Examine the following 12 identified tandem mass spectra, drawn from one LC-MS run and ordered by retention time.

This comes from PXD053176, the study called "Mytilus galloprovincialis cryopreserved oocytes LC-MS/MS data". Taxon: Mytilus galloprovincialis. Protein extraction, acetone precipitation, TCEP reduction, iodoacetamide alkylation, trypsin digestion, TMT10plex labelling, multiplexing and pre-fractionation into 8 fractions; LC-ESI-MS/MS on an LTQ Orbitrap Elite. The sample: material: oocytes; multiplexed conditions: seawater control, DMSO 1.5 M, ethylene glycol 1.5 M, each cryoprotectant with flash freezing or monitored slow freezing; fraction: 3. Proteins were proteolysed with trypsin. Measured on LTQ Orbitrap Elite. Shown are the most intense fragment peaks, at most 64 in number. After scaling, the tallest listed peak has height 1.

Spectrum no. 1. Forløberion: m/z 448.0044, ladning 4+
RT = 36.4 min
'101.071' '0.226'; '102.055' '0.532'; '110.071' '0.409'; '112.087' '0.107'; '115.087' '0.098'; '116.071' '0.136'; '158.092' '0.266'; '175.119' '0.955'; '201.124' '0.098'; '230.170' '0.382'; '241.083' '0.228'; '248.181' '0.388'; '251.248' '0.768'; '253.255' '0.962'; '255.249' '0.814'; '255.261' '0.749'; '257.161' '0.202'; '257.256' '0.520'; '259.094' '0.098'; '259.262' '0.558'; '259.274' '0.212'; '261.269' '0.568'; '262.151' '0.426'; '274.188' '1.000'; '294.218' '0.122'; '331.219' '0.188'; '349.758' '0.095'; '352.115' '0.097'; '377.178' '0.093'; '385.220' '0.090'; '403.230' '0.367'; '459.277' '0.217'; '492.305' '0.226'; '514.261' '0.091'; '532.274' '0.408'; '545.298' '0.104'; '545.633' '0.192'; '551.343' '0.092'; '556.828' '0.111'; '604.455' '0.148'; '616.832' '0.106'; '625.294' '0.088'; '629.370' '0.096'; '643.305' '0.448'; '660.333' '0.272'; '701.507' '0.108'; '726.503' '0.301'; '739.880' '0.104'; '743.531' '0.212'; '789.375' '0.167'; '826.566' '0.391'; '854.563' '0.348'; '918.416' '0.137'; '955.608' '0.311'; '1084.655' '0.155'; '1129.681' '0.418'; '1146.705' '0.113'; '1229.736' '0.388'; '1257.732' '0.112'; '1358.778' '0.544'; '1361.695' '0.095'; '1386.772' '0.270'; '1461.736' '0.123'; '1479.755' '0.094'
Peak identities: 175.119 -> y1; 274.188 -> y2; 403.230 -> y3; 532.274 -> y4; 660.333 -> y5; 789.375 -> y6; 918.416 -> y7; 294.218 -> b1^2; 743.531 -> b2; 1129.681 -> b5; 1257.732 -> b6; 629.370 -> b6^2; 1386.772 -> b7; 158.092 -> y1-NH3; 257.161 -> y2-NH3; 385.220 -> y3-H2O; 514.261 -> y4-H2O; 643.305 -> y5-NH3; 726.503 -> b2-NH3; 854.563 -> b3-NH3; 492.305 -> b4-NH3^2; 556.828 -> b5-NH3^2; 1229.736 -> a6; 1358.778 -> a7; 101.071 -> Q immonium; 102.055 -> E immonium; 112.087 -> R-NH3 immonium; 230.170 -> whole tag
Best hit: [+229.1629]-K[+229.1629]RQEEQEEVR, 99%

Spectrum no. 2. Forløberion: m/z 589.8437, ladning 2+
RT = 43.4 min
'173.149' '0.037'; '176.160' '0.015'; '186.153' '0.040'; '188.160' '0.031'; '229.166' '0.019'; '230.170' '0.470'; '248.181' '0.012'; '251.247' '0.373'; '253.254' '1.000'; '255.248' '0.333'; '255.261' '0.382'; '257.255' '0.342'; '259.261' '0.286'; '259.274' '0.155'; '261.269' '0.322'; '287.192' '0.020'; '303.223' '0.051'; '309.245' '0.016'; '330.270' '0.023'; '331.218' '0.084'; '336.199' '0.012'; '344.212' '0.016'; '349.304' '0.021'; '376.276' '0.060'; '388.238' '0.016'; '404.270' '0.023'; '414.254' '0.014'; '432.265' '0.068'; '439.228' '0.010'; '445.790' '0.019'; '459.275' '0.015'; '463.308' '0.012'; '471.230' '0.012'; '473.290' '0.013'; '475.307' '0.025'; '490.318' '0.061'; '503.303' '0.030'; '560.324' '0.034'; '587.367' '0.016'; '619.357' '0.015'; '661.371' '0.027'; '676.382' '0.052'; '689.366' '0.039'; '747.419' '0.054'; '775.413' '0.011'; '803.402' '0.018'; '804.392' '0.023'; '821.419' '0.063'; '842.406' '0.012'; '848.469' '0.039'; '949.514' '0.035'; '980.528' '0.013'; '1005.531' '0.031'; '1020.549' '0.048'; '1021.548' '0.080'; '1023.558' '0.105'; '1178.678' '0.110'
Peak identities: 376.276 -> y1; 490.318 -> y2; 619.357 -> y3; 676.382 -> y4; 747.419 -> y5; 848.469 -> y6; 331.218 -> b1; 432.265 -> b2; 503.303 -> b3; 560.324 -> b4; 689.366 -> b5; 803.402 -> b6; 473.290 -> y2-NH3; 414.254 -> b2-H2O; 303.223 -> a1; 404.270 -> a2; 475.307 -> a3; 661.371 -> a5; 775.413 -> a6; 1178.678 -> p; 230.170 -> whole tag
Best hit: [+229.1629]-TTAGENK[+229.1629], 90%

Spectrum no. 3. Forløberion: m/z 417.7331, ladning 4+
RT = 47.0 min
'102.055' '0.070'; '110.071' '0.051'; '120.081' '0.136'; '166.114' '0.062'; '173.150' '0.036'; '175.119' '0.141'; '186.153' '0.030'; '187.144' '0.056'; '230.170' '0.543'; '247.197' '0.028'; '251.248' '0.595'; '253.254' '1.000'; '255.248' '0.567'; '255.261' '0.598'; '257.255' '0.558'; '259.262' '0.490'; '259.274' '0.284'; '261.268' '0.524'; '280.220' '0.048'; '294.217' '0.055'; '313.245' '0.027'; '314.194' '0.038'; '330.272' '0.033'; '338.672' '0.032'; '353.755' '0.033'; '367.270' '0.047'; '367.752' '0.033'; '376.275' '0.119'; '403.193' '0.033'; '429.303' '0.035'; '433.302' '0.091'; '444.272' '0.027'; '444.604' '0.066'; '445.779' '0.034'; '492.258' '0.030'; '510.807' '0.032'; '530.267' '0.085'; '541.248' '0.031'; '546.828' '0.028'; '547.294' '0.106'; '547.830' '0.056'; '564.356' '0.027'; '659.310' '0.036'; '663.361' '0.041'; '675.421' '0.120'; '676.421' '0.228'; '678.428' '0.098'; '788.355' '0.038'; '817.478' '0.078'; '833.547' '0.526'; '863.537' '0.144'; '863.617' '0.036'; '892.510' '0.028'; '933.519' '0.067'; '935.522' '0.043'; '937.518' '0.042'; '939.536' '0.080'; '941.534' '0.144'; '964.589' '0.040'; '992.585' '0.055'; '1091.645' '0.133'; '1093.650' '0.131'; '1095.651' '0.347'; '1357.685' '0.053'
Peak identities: 175.119 -> y1; 166.114 -> y2^2; 547.294 -> y4; 338.672 -> y5^2; 403.193 -> y6^2; 541.248 -> y8^2; 294.217 -> b1^2; 367.752 -> b2^2; 863.537 -> b3; 992.585 -> b4; 314.194 -> y2-NH3; 530.267 -> y4-NH3; 659.310 -> y5-NH3; 788.355 -> y6-NH3; 964.589 -> a4; 102.055 -> E immonium; 120.081 -> F immonium; 230.170 -> whole tag
Best hit: [+229.1629]-K[+229.1629]FEEESERR, 90%

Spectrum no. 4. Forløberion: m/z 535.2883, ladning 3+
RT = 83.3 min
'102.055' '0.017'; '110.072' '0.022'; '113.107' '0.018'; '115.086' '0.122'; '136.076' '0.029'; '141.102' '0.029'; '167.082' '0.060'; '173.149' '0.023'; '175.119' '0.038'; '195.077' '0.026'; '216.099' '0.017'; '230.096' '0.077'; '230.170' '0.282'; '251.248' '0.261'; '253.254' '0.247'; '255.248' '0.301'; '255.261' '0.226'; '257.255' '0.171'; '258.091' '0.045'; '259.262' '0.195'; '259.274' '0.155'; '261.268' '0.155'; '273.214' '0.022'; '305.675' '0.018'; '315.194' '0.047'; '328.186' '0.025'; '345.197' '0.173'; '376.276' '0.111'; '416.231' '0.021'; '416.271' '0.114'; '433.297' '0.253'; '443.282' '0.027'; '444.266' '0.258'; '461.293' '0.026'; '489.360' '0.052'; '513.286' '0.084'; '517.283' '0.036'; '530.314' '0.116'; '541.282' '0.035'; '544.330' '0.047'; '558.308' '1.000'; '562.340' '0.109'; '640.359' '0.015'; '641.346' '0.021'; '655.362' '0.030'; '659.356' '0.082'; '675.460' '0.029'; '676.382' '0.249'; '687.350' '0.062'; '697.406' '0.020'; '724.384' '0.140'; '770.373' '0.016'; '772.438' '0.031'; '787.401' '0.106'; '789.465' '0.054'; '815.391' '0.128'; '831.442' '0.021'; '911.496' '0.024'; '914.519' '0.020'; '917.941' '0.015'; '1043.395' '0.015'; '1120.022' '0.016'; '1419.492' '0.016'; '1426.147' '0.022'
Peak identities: 376.276 -> y1; 433.297 -> y2; 562.340 -> y3; 676.382 -> y4; 789.465 -> y5; 345.197 -> b1; 444.266 -> b2; 558.308 -> b3; 655.362 -> b4; 815.391 -> b5; 544.330 -> y3-H2O; 659.356 -> y4-NH3; 772.438 -> y5-NH3; 541.282 -> b3-NH3; 416.271 -> a2; 530.314 -> a3; 787.401 -> a5; 230.096 -> PC[+57.0215]-CO internal; 258.091 -> PC[+57.0215] internal; 102.055 -> E immonium; 230.170 -> whole tag
Best hit: [+229.1629]-DVNPC[+57.0215]INEGK[+229.1629], 99%

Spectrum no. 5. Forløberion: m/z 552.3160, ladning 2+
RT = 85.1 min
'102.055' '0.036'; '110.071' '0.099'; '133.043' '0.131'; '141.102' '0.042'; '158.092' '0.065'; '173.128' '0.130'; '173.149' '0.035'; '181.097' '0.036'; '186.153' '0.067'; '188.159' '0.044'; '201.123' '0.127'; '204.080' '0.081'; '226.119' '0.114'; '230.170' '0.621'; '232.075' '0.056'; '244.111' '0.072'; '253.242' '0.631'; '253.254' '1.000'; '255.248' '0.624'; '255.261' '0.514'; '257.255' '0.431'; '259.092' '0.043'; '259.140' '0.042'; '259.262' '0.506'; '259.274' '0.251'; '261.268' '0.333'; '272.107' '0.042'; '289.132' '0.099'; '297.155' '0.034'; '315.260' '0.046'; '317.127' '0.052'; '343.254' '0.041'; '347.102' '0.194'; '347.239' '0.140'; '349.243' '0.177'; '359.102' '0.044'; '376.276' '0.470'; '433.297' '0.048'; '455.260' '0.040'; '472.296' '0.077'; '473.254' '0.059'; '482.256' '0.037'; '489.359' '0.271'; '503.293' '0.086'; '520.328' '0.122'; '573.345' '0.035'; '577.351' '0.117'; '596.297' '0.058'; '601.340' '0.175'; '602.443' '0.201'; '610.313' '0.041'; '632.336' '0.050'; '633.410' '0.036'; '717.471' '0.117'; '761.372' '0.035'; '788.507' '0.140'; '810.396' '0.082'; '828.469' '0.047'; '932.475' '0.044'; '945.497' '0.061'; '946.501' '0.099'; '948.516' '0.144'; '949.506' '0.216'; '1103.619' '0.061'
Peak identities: 503.293 -> y5; 632.336 -> y6; 761.372 -> y7; 343.254 -> b1; 472.296 -> b2; 601.340 -> b3; 828.469 -> b6; 158.092 -> y1-NH3; 259.140 -> y2-NH3; 315.260 -> a1; 573.345 -> a3; 1103.619 -> p; 102.055 -> E immonium; 230.170 -> whole tag
Best hit: [+229.1629]-LEELGGTR, 90%

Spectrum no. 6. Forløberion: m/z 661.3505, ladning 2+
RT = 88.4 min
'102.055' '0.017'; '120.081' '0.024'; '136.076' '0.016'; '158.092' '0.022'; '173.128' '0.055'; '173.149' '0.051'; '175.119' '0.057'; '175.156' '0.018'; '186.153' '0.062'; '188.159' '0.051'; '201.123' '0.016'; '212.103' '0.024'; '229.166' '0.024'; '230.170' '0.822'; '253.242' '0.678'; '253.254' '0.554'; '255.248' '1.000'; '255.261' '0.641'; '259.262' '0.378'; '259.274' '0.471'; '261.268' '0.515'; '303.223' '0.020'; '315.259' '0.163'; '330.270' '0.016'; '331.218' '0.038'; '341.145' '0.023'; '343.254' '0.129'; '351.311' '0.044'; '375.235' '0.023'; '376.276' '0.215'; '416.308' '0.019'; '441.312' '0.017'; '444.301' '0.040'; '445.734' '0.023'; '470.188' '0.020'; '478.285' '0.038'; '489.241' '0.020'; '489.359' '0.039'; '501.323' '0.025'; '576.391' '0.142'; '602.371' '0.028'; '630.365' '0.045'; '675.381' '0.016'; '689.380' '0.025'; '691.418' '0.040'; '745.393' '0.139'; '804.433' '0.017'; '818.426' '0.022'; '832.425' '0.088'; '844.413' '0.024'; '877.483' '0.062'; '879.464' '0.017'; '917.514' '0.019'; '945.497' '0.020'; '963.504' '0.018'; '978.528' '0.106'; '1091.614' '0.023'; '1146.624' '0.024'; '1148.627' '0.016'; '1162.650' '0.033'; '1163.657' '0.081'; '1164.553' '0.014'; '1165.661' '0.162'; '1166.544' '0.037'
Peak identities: 175.119 -> y1; 375.235 -> y3; 844.413 -> y7; 331.218 -> b1; 478.285 -> b2; 689.380 -> b4; 818.426 -> b5; 158.092 -> y1-NH3; 303.223 -> a1; 102.055 -> E immonium; 120.081 -> F immonium; 230.170 -> whole tag
Best hit: [+229.1629]-TFPNEELSR, 90%
Another precursor seems to contribute: [+229.1629]-ITGEDSIK[+229.1629], charge 2, m/z 660.89; its peaks: 376.276 -> y1; 444.301 -> b2; 489.359 -> y2; 501.323 -> b3; 576.391 -> y3; 630.365 -> b4; 691.418 -> y4; 745.393 -> b5; 832.425 -> b6; 877.483 -> y6; 978.528 -> y7

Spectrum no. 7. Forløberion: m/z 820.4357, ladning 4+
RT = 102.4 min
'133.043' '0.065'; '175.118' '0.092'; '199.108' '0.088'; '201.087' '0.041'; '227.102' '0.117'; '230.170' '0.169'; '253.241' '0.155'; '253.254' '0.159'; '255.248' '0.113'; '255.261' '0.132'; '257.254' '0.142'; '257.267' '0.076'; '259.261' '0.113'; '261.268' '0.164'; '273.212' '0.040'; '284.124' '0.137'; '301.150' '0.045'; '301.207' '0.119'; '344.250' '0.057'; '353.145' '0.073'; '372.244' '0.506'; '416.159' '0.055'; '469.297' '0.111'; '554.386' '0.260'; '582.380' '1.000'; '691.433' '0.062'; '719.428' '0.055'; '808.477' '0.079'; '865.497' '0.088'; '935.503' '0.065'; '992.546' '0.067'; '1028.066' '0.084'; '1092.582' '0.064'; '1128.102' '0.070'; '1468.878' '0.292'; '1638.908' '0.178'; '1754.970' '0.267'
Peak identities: 175.118 -> y1; 1468.878 -> y10; 1754.970 -> y13; 935.503 -> y14^2; 301.207 -> b1; 372.244 -> b2; 469.297 -> b3; 582.380 -> b4; 808.477 -> b6; 865.497 -> b7; 273.212 -> a1; 344.250 -> a2; 554.386 -> a4; 199.108 -> PE-CO internal; 201.087 -> AE internal; 227.102 -> PE internal; 284.124 -> PEG internal; 133.043 -> C(cam) immonium; 230.170 -> whole tag
Best hit: [+229.1629]-AAPLPEGC[+57.0215]AEAIDNGDIAPRQEIK[+229.1629]ER, 90%

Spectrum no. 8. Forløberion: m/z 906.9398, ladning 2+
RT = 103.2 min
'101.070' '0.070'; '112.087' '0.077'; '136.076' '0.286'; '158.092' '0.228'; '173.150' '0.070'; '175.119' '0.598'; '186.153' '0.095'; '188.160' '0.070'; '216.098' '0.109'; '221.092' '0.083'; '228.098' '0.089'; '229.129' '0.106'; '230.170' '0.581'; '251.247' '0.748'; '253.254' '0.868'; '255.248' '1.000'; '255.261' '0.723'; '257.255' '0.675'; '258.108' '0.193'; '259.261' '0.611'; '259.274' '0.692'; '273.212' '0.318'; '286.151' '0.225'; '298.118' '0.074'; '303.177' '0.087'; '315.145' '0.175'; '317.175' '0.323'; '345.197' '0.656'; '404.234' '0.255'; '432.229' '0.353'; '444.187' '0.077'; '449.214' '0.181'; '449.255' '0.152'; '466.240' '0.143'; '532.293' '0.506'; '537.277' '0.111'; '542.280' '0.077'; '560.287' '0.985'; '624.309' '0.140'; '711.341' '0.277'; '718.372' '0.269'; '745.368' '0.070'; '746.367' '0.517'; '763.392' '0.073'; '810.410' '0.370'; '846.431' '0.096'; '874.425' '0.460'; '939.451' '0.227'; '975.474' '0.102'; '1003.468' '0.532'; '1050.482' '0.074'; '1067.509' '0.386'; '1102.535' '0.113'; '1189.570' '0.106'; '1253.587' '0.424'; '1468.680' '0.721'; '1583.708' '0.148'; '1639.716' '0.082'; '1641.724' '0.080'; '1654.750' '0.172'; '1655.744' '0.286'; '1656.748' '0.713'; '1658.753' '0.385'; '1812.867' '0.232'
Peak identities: 175.119 -> y1; 303.177 -> y3; 466.240 -> y4; 537.277 -> y5; 624.309 -> y6; 711.341 -> y7; 810.410 -> y8; 939.451 -> y9; 1067.509 -> y10; 1253.587 -> y11; 1468.680 -> y13; 345.197 -> b1; 432.229 -> b2; 560.287 -> b3; 746.367 -> b4; 874.425 -> b5; 1003.468 -> b6; 1102.535 -> b7; 1189.570 -> b8; 158.092 -> y1-NH3; 229.129 -> y2-NH3; 286.151 -> y3-NH3; 449.214 -> y4-NH3; 1050.482 -> y10-NH3; 542.280 -> b3-H2O; 404.234 -> a2; 532.293 -> a3; 718.372 -> a4; 846.431 -> a5; 975.474 -> a6; 1812.867 -> p; 216.098 -> SQ internal; 221.092 -> YG internal; 258.108 -> QE internal; 315.145 -> QW internal; 444.187 -> WQE internal; 101.070 -> Q immonium; 112.087 -> R-NH3 immonium; 136.076 -> Y immonium; 230.170 -> whole tag
Best hit: [+229.1629]-DSQWQEVSSAYGAR, 99%

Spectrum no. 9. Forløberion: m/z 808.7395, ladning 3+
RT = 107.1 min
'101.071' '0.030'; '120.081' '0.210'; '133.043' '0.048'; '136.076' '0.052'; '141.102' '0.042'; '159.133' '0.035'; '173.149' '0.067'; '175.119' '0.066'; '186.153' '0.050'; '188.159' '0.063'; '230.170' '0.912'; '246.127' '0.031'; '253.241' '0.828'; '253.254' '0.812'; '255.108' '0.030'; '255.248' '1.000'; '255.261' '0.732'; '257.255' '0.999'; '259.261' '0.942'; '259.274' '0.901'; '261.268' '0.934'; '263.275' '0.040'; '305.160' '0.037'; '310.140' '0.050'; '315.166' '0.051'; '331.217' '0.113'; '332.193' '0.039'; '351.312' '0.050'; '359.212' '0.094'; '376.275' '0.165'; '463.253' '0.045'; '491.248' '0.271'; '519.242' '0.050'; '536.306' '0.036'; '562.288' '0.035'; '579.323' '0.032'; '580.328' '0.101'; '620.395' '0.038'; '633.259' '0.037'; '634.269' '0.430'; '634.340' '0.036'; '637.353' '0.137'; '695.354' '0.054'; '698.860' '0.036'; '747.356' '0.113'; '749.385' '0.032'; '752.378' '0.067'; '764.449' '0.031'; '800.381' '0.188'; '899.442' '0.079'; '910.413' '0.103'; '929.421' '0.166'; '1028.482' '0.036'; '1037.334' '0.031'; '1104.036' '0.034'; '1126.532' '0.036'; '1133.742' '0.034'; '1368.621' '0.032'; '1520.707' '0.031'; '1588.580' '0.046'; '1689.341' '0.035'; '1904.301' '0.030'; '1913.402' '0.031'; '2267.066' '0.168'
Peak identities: 376.275 -> y1; 536.306 -> y2; 637.353 -> y3; 752.378 -> y4; 899.442 -> y5; 1028.482 -> y6; 359.212 -> b1; 519.242 -> b2; 634.269 -> b3; 747.356 -> b4; 910.413 -> b5; 634.340 -> b6^2; 698.860 -> b7^2; 749.385 -> y8-NH3^2; 331.217 -> a1; 491.248 -> a2; 120.081 -> F immonium; 133.043 -> C(cam) immonium; 136.076 -> Y immonium; 230.170 -> whole tag
Best hit: [+229.1629]-EC[+57.0215]DIYK[+229.1629]EEFDTC[+57.0215]K[+229.1629], 99%

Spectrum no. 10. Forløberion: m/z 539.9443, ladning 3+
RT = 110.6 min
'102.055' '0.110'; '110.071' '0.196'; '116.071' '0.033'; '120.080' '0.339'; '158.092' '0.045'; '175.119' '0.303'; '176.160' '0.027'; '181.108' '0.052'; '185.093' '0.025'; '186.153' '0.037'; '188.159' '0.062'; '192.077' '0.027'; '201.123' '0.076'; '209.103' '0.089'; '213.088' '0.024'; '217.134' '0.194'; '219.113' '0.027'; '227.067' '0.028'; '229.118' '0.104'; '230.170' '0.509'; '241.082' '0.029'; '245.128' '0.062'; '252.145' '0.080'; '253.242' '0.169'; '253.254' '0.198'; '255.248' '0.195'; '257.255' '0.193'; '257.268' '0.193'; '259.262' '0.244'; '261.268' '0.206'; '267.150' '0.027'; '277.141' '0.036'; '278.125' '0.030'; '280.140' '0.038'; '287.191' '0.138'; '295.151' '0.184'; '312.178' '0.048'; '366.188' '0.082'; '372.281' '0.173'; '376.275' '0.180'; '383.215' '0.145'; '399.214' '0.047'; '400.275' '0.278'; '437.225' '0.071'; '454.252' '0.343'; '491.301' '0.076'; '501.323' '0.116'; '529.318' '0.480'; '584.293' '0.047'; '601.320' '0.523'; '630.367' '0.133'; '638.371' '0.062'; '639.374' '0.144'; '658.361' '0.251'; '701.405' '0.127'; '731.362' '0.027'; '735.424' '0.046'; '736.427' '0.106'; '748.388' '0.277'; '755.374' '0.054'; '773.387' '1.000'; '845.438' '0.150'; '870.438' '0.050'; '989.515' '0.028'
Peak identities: 175.119 -> y1; 312.178 -> y2; 383.215 -> y3; 454.252 -> y4; 601.320 -> y5; 748.388 -> y6; 845.438 -> y7; 287.191 -> b1; 400.275 -> b2; 529.318 -> b3; 658.361 -> b4; 773.387 -> b5; 870.438 -> b6; 158.092 -> y1-NH3; 295.151 -> y2-NH3; 366.188 -> y3-NH3; 437.225 -> y4-NH3; 219.113 -> y4-NH3^2; 584.293 -> y5-NH3; 731.362 -> y6-NH3; 755.374 -> b5-H2O; 372.281 -> a2; 501.323 -> a3; 630.367 -> a4; 181.108 -> AH-CO internal; 185.093 -> DP-CO internal; 209.103 -> AH internal; 213.088 -> DP internal; 217.134 -> PF-CO internal; 245.128 -> PF internal; 280.140 -> AAH internal; 102.055 -> E immonium; 110.071 -> H immonium; 120.080 -> F immonium; 230.170 -> whole tag
Best hit: [+229.1629]-GLEEDPFFAAHR, 99%

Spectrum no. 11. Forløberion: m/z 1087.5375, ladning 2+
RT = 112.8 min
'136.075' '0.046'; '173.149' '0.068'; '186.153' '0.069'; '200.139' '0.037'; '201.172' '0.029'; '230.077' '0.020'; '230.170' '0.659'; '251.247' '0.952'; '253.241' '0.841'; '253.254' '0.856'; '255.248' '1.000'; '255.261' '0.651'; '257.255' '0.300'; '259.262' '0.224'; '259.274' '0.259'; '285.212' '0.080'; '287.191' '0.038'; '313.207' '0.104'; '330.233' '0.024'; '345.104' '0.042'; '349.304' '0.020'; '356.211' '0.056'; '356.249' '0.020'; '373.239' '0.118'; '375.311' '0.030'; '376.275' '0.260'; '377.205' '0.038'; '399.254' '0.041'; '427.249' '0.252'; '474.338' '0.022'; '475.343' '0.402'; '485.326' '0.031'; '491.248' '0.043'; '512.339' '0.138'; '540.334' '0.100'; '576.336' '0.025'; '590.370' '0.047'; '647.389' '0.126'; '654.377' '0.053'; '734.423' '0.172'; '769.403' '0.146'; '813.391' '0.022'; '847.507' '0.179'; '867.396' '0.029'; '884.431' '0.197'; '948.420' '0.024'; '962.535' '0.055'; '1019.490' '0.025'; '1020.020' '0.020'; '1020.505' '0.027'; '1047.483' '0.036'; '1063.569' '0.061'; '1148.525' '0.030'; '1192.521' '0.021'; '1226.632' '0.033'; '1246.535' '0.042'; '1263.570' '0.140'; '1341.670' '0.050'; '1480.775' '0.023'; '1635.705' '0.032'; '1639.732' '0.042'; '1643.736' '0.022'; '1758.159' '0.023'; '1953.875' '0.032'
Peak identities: 376.275 -> y1; 475.343 -> y2; 590.370 -> y3; 647.389 -> y4; 734.423 -> y5; 847.507 -> y6; 962.535 -> y7; 1341.670 -> y10; 377.205 -> b1; 491.248 -> b2; 948.420 -> b6; 427.249 -> b2-CH4SO; 540.334 -> b3-CH4SO; 654.377 -> b4-CH4SO; 769.403 -> b5-CH4SO; 884.431 -> b6-CH4SO; 1263.570 -> b9-CH4SO; 576.336 -> a3; 136.075 -> Y immonium; 230.170 -> whole tag
Best hit: [+229.1629]-M[+15.9949]NINDDYTDISGDVK[+229.1629], 99%

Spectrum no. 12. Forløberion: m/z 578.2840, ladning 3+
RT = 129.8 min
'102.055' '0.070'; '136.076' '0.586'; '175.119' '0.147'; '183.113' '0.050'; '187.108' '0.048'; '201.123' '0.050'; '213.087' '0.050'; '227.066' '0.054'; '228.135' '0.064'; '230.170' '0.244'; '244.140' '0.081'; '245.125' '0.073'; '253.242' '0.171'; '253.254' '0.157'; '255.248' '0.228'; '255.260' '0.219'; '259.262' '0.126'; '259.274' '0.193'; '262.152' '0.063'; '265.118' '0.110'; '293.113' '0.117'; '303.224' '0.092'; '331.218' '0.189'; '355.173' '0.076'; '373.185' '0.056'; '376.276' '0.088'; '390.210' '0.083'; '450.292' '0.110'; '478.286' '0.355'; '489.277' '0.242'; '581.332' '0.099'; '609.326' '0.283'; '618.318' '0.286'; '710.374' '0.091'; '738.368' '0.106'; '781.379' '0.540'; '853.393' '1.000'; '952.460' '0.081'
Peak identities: 175.119 -> y1; 262.152 -> y2; 390.210 -> y3; 489.277 -> y4; 618.318 -> y5; 781.379 -> y6; 331.218 -> b1; 478.286 -> b2; 609.326 -> b3; 738.368 -> b4; 853.393 -> b5; 952.460 -> b6; 244.140 -> y2-H2O; 245.125 -> y2-NH3; 373.185 -> y3-NH3; 303.224 -> a1; 450.292 -> a2; 581.332 -> a3; 710.374 -> a4; 228.135 -> VQ internal; 265.118 -> YE-CO internal; 293.113 -> YE internal; 102.055 -> E immonium; 136.076 -> Y immonium; 230.170 -> whole tag
Best hit: [+229.1629]-TFMEDVYEVQSR, 99%